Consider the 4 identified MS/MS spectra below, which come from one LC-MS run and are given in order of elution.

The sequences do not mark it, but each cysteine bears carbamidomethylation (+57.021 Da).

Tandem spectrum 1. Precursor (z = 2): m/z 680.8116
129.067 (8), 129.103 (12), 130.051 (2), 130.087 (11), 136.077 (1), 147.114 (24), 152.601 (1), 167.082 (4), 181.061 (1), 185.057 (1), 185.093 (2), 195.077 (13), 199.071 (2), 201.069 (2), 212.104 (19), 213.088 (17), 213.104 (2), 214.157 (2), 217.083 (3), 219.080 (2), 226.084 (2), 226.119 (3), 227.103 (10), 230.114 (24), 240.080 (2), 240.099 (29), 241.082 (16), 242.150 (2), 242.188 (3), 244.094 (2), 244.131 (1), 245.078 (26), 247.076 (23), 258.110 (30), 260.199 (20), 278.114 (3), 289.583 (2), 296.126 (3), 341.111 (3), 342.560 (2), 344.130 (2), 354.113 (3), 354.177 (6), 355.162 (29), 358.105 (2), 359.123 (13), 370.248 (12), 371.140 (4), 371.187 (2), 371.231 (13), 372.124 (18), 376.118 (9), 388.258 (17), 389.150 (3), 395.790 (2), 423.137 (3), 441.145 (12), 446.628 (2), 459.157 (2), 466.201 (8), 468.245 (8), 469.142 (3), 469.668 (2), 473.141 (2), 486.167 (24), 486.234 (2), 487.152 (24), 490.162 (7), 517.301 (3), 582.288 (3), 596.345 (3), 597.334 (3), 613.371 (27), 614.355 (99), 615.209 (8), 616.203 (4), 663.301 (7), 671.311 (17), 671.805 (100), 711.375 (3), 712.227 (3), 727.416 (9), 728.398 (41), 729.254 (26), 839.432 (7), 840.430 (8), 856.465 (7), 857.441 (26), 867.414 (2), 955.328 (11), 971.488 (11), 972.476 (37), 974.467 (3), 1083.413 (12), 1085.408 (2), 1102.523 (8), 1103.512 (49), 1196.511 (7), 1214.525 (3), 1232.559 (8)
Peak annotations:
mz,ion
147.114,y1 +K
260.199,y2 +L
388.258,y3 +Q
517.301,y4 +Q(+0.98)
614.355,y5 +P
728.398,y6 +N
857.441,y7 +E
972.476,y8 +D
1103.512,y9 +M
1232.559,y10 +E
258.110,b2 +QE
389.150,b3 +M
129.103,y1-H2O
130.087,y1-NH3
242.188,y2-H2O
370.248,y3-H2O
371.231,y3-NH3
711.375,y6-NH3
839.432,y7-H2O
240.099,b2-H2O
241.082,b2-NH3
371.140,b3-H2O
372.124,b3-NH3
486.167,b4-H2O
487.152,b4-NH3
615.209,b5-H2O
729.254,b6-H2O
1083.413,b9-H2O
230.114,a2
671.805,parent-H2O++
212.104,internal NP
214.157,internal QL-CO
217.083,internal DE-CO
219.080,internal MD-CO
226.084,internal EN-H2O
227.103,internal PQ(+0.98)
242.150,internal QL
244.094,internal EN
245.078,internal DE
247.076,internal MD
341.111,internal DEN-H2O
355.162,internal PQ(+0.98)Q
359.123,internal DEN
376.118,internal EMD
468.245,internal PQ(+0.98)QL
490.162,internal MDEN
Call: QEMDENPQ(+0.98)QLK
Confidence in the match: 98%
PTMs: deamidation on Q8 | Bonds covered: 10 of 10 | Protein: B-cell antigen receptor complex-associated protein beta chain (CD79B, P40259) | Residues: 80-90 | Observed mass: 1359.609 Da

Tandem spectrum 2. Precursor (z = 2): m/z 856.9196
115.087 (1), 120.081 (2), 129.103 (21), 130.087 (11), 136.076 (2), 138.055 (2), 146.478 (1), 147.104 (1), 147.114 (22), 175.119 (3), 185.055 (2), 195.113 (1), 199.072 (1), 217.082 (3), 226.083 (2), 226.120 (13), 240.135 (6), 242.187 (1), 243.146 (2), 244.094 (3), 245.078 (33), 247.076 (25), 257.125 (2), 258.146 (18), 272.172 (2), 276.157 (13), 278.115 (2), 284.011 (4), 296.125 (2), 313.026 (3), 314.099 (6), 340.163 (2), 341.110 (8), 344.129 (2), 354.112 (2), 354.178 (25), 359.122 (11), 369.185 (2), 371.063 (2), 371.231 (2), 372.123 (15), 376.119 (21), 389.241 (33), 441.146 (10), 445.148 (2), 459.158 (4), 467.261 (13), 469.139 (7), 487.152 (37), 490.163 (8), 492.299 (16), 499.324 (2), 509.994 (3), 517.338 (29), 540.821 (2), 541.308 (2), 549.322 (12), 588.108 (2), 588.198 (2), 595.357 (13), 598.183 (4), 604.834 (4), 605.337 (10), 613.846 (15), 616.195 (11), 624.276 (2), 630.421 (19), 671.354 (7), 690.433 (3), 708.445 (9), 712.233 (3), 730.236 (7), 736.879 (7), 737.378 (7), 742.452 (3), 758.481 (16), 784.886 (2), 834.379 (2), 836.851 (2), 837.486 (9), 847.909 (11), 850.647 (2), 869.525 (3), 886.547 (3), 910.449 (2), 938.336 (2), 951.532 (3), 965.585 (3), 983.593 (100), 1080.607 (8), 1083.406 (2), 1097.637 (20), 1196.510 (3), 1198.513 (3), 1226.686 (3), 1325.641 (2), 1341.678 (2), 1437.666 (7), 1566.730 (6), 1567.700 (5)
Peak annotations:
mz,ion
147.114,y1 +K
276.157,y2 +E
389.241,y3 +L
517.338,y4 +K
630.421,y5 +L
758.481,y6 +Q
886.547,y7 +Q
983.593,y8 +P
492.299,y8++
1097.637,y9 +N
549.322,y9++
1226.686,y10 +E
613.846,y10++
671.354,y11++ +D
736.879,y12++ +M
372.123,b3 +(-17.03)-QEM
487.152,b4 +D
616.195,b5 +E
730.236,b6 +N
1083.406,b9 +PQQ
1437.666,b12 +LKL
1566.730,b13 +E
129.103,y1-H2O
130.087,y1-NH3
258.146,y2-H2O
371.231,y3-H2O
499.324,y4-H2O
965.585,y8-H2O
1080.607,y9-NH3
604.834,y10-H2O++
605.337,y10-NH3++
354.112,b3-H2O
469.139,b4-H2O
598.183,b5-H2O
712.233,b6-H2O
344.129,a3
459.158,a4
588.198,a5
847.909,parent-H2O++
217.082,internal DE-CO
226.083,internal EN-H2O
226.120,internal PQ
242.187,internal LK
244.094,internal EN
245.078,internal DE
247.076,internal MD
257.125,internal QQ
340.163,internal NPQ
341.110,internal DEN-H2O
354.178,internal PQQ
359.122,internal DEN
376.119,internal EMD
467.261,internal PQQL
490.163,internal MDEN
595.357,internal PQQLK
708.445,internal PQQLKL
737.378,y12++ isotope
Call: (-17.03)-QEMDENPQQLKLEK
Confidence in the match: 99%
PTMs: cyclisation to pyroglutamate on the N-terminus | Bonds covered: 12 of 13 | Protein: B-cell antigen receptor complex-associated protein beta chain (CD79B, P40259) | Residues: 80-93 | Observed mass: 1711.825 Da

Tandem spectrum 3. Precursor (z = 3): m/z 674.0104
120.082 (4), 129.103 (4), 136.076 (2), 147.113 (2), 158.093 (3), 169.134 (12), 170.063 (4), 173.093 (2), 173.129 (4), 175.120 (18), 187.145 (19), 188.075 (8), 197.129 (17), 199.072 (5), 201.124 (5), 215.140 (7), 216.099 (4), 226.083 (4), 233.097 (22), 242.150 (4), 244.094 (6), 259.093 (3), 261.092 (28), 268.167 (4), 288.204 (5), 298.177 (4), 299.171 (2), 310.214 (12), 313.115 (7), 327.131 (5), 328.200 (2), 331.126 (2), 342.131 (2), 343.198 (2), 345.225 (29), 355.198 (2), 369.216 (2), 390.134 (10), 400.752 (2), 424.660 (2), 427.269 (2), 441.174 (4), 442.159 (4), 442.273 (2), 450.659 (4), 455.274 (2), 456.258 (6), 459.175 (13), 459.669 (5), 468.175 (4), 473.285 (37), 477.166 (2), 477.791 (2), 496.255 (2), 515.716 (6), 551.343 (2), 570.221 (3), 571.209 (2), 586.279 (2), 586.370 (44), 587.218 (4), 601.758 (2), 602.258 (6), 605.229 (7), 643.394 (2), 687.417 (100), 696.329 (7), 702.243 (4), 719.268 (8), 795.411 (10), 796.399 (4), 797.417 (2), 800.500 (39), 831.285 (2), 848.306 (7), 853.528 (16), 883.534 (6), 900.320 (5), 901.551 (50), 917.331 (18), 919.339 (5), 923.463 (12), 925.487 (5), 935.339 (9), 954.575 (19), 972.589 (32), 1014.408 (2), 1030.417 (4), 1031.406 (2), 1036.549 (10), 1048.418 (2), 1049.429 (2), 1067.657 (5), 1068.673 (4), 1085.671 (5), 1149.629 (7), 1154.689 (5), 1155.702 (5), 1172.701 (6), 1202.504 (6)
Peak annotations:
mz,ion
175.120,y1 +R
288.204,y2 +I
345.225,y3 +G
473.285,y4 +Q
586.370,y5 +I
687.417,y6 +T
800.500,y7 +L
400.752,y7++
901.551,y8 +T
972.589,y9 +A
1085.671,y10 +L
1172.701,y11 +S
261.092,b2 +ME
390.134,b3 +E
477.166,b4 +S
605.229,b5 +Q
719.268,b6 +N
848.306,b7 +E
935.339,b8 +S
1048.418,b9 +L
158.093,y1-NH3
328.200,y3-NH3
455.274,y4-H2O
456.258,y4-NH3
883.534,y8-H2O
442.273,y8-H2O++
954.575,y9-H2O
477.791,y9-H2O++
1067.657,y10-H2O
1154.689,y11-H2O
587.218,b5-H2O
702.243,b6-NH3
831.285,b7-NH3
917.331,b8-H2O
1030.417,b9-H2O
1031.406,b9-NH3
1202.504,b11-H2O
233.097,a2
173.093,internal AT
173.129,internal SL-CO
187.145,internal TL-CO
197.129,internal TL-H2O
201.124,internal SL
215.140,internal TL
216.099,internal SQ
226.083,internal NE-H2O
242.150,internal IQ
244.094,internal NE
259.093,internal EE
299.171,internal IQG
313.115,internal NES-H2O
331.126,internal NES
343.198,internal TIQ
1049.429,b9 isotope
1155.702,y11-H2O isotope
Call: MEESQNESLATLTIQGIR
Confidence in the match: 99%
PTMs: none | Bonds covered: 16 of 17 | Protein: B-cell antigen receptor complex-associated protein beta chain (CD79B, P40259) | Residues: 96-113 | Observed mass: 2019.009 Da

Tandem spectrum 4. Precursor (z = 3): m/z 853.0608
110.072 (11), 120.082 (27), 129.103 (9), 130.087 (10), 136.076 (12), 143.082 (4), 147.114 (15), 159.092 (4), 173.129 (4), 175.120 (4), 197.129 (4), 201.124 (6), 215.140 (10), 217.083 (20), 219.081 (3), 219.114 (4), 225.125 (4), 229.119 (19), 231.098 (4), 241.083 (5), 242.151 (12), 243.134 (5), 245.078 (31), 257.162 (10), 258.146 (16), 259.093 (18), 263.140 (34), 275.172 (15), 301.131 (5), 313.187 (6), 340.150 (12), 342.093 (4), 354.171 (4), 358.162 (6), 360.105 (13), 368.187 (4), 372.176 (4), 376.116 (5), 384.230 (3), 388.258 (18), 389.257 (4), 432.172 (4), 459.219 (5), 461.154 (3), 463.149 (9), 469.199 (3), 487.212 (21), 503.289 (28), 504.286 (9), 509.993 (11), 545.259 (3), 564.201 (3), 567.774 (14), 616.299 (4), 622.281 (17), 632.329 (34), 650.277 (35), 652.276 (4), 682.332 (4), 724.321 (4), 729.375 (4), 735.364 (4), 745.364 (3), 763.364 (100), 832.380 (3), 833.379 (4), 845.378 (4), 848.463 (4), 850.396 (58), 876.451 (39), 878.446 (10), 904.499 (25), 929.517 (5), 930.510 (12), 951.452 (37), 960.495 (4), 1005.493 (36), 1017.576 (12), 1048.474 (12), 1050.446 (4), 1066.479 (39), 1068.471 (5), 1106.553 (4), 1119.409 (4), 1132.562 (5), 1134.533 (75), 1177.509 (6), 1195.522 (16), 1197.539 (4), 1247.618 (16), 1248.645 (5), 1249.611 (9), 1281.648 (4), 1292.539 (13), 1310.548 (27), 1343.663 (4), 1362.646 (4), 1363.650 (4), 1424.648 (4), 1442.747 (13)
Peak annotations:
mz,ion
147.114,y1 +K
275.172,y2 +Q
388.258,y3 +L
503.289,y4 +D
632.329,y5 +E
850.396,y7 +SM
951.452,y8 +T
1066.479,y9 +D
1195.522,y10 +E
1310.548,y11 +D
219.114,b2 +FA
487.212,b4 +MH
650.277,b5 +Y
763.364,b6 +I
876.451,b7 +I
1005.493,b8 +E
1134.533,b9 +E
567.774,b9++
1247.618,b10 +I
1362.646,b11 +D
129.103,y1-H2O
130.087,y1-NH3
257.162,y2-H2O
258.146,y2-NH3
833.379,y7-NH3
1048.474,y9-H2O
1177.509,y10-H2O
1292.539,y11-H2O
469.199,b4-H2O
845.378,b14-H2O++
459.219,a4
622.281,a5
735.364,a6
201.124,internal ID-CO
215.140,internal IE-CO
217.083,internal DT
219.081,internal SM
225.125,internal IE-H2O
229.119,internal ID
231.098,internal EE-CO
241.083,internal EE-H2O
242.151,internal LQ
243.134,internal IE
245.078,internal DE
259.093,internal EE
301.131,internal HY
340.150,internal EID-H2O
342.093,internal DED-H2O
354.171,internal IEE-H2O
358.162,internal EID
360.105,internal DED
372.176,internal IEE
432.172,internal MHY
461.154,internal DEDT
463.149,internal SMED
545.259,internal MHYI
110.072,H immonium
120.082,F immonium
136.076,Y immonium
1363.650,b11 isotope
Call: FAMHYIIEEIDEDTSMEDLQK
Confidence in the match: 99%
PTMs: none | Bonds covered: 17 of 20 | Protein: Protein FAM8A1 (FAM8A1, Q9UBU6) | Residues: 283-303 | Observed mass: 2556.161 Da

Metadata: This one is from Homo sapiens. Enzyme: trypsin. Fragmentation: HCD.